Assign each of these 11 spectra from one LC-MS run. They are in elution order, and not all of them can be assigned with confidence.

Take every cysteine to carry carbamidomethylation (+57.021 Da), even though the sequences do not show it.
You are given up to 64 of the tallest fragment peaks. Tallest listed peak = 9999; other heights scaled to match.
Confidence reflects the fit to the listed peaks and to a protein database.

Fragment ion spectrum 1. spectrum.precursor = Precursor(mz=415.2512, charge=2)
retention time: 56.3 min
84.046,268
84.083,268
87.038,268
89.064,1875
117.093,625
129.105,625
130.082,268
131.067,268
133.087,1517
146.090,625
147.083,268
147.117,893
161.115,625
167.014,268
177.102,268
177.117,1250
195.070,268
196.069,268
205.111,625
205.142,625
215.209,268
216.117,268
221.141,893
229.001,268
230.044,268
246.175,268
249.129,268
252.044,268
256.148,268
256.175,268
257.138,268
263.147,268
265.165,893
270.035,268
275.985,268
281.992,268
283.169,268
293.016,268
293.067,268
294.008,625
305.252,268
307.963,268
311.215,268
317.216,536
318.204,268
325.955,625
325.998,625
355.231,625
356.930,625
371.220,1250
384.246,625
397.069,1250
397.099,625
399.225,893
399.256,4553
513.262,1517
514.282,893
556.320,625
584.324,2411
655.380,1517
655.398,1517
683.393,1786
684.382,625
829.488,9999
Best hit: RVQEAVK
Confidence: moderate, 75%
Could also be: none
Assignments:
ion	m/z
Imm-E-H2O	84.046
y1-H2O	129.105
y1-NH3	130.082
y1	147.117
y2	246.175
b2	256.175
b4++	257.138
y3	317.216
b3	384.246
b4	513.262
y5-H2O	556.320
b5	584.324
y6-H2O	655.380
b6	683.393
prec	829.488

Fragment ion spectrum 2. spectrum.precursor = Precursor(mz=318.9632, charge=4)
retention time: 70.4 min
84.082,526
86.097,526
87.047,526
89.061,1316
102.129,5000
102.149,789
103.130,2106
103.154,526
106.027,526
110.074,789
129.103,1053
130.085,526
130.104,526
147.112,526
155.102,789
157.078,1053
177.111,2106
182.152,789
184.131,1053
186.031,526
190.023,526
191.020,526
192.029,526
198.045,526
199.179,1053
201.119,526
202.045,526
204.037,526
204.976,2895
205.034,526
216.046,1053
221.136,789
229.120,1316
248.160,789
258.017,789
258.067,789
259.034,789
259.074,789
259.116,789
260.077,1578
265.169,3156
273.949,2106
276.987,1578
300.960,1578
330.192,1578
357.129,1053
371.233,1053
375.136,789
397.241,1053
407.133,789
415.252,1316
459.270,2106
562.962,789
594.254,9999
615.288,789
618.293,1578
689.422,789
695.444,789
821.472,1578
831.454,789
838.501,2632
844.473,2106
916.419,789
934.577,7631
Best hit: none found

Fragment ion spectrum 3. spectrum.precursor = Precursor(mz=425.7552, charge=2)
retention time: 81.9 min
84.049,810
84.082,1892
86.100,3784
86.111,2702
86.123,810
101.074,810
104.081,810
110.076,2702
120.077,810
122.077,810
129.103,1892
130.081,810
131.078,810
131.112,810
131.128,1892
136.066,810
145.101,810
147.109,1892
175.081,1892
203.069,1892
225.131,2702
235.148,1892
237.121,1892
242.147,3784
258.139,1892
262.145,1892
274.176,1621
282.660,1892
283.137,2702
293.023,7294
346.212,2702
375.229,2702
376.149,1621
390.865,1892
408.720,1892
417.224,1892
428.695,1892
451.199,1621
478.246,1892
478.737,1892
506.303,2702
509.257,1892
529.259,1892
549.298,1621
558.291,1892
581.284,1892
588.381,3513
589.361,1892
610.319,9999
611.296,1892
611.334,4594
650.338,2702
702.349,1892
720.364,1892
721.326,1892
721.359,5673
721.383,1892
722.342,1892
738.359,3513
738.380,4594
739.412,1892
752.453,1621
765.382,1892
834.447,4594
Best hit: no confident match

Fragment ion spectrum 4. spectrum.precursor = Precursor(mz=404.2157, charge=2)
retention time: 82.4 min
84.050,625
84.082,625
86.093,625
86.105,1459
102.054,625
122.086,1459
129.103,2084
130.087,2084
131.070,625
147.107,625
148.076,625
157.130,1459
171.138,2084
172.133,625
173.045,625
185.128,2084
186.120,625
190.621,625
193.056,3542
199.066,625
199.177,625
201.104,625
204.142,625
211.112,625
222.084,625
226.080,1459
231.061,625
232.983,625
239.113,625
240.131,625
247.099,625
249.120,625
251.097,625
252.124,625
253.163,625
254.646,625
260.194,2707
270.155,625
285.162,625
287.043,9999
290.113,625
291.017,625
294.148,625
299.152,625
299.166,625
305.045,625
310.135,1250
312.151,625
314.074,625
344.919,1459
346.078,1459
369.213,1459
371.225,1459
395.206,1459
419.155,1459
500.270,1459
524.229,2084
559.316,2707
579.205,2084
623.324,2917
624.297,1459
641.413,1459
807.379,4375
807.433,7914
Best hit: ALVETM(+15.99)K
Confidence: high, 95%
Could also be: none
Protein's organism: Helicobacter pylori
Stretches of unproven order: A1-L2
Assignments:
ion	m/z
Imm-K-NH3	84.082
Imm-E	102.054
y1-H2O	129.103
y1-NH3	130.087
y1	147.107
a2	157.130
b2	185.128
y2	294.148
y5++	312.151
y3	395.206
y4	524.229
y5	623.324
prec	807.433

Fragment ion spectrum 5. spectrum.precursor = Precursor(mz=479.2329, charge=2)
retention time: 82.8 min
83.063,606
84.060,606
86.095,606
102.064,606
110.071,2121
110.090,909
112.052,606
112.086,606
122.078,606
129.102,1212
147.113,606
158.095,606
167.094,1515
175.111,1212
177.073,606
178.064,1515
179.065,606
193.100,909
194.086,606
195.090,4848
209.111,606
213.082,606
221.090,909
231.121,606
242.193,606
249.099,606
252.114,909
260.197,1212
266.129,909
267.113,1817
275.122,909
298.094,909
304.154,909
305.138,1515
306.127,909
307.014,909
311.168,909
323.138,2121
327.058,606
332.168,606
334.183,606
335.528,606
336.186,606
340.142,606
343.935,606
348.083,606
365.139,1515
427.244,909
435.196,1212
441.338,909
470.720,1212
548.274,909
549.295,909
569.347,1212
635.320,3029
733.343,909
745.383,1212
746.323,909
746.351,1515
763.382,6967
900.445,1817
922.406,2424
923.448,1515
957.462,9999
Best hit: not identified

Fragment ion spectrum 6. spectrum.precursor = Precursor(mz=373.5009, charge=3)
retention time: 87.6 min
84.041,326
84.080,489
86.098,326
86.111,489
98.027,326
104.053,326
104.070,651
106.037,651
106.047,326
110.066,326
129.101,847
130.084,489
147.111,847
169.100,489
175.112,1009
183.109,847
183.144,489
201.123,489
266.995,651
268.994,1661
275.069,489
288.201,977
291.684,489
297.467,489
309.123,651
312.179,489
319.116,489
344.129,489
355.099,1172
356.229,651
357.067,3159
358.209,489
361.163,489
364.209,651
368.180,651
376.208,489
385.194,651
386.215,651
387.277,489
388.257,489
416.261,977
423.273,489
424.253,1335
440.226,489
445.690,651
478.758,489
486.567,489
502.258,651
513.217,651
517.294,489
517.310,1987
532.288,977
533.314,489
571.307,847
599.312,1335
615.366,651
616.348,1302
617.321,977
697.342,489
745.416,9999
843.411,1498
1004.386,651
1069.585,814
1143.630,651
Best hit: not identified

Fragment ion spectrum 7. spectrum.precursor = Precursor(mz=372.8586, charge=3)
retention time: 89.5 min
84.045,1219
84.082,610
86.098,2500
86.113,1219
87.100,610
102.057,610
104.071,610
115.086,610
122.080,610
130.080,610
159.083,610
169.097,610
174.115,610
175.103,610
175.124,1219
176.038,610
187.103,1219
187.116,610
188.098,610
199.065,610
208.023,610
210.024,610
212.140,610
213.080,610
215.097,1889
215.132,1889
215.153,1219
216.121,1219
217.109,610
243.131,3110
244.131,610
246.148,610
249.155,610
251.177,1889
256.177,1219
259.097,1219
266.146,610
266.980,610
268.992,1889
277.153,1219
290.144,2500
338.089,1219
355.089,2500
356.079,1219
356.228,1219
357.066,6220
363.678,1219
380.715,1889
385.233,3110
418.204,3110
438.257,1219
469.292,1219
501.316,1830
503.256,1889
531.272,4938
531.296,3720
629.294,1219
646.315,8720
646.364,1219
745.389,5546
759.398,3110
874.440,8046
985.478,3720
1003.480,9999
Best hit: LEDEEVRAR
Confidence: moderate, 80%
Could also be: none
Assignments:
ion	m/z
Imm-E-H2O	84.045
Imm-L/I	86.098
Imm-L/I isotope	87.100
Imm-E	102.057
y1	175.124
a2	215.132
b2	243.131
b2 isotope	244.131
y2	246.148
y3-NH3	385.233
y4	501.316
y6	759.398
y7	874.440
y8-H2O	985.478
y8	1003.480

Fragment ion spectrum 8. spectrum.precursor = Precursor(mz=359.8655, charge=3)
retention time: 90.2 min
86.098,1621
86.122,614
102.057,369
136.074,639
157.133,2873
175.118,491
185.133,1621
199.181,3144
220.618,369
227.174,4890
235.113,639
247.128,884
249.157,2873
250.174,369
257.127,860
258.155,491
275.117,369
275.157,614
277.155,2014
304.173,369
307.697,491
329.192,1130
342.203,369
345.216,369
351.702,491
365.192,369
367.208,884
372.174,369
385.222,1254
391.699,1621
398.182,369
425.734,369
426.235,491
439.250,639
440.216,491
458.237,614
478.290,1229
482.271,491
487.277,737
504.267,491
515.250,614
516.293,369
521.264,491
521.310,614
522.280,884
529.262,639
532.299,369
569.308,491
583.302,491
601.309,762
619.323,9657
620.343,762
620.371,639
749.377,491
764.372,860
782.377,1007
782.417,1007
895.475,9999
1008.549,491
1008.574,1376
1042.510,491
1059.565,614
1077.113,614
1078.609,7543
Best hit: (+42.01)-SKAEATTLSK
Confidence: very low, 25%
Could also be: none
Assignments:
ion	m/z
Imm-L/I	86.098
a1	102.057
b4-H2O++	220.618
b2	258.155
y5++	275.157
b3	329.192
b4-H2O	440.216
b4	458.237
b5	529.262
y5-NH3	532.299
y6	620.371
y7	749.377

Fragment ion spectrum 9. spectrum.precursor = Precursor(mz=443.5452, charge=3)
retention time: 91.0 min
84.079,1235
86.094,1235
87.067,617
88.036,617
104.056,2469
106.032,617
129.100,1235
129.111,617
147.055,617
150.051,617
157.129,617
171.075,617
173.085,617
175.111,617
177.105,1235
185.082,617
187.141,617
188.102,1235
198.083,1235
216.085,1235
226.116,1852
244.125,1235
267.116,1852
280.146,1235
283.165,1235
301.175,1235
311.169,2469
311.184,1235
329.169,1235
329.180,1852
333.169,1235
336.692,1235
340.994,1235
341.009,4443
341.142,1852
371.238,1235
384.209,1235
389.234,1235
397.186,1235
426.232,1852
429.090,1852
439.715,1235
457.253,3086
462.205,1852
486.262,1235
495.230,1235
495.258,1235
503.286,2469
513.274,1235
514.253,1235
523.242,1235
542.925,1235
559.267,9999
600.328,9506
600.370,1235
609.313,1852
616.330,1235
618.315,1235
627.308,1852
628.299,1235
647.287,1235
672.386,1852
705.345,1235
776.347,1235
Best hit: no reliable match

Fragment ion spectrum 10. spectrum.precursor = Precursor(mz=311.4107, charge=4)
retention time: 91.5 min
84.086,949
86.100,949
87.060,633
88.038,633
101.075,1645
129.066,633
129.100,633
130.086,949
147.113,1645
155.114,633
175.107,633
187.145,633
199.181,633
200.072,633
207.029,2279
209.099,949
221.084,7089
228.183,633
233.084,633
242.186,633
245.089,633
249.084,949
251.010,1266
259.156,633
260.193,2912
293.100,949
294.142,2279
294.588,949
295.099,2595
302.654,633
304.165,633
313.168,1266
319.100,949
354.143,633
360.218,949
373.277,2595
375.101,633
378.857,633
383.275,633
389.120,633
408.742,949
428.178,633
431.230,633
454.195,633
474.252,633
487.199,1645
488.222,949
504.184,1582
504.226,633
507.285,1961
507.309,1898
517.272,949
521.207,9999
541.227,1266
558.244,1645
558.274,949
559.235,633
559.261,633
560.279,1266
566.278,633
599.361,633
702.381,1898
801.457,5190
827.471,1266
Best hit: no peptide assigned

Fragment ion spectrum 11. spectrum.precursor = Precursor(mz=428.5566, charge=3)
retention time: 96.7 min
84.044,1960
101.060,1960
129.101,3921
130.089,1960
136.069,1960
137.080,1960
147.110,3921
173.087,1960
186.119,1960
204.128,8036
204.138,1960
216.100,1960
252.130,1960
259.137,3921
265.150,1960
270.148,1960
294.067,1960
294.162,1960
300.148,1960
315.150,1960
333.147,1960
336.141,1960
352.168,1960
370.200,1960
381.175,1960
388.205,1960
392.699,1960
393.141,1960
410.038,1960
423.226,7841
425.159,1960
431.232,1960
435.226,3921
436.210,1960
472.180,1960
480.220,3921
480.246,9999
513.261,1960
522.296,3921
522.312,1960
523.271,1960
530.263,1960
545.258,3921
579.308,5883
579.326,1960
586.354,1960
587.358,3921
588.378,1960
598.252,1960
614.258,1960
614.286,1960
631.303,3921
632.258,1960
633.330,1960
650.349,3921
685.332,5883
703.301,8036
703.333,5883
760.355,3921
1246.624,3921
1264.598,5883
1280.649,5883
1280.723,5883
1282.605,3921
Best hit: none found

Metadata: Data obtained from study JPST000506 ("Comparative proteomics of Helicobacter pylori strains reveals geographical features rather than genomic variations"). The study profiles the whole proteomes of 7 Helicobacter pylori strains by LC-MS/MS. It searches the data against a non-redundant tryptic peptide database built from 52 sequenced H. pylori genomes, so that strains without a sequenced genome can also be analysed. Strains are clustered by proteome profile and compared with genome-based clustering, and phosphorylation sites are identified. Sample conditions: organism: Helicobacter pylori. Digestion: trypsin.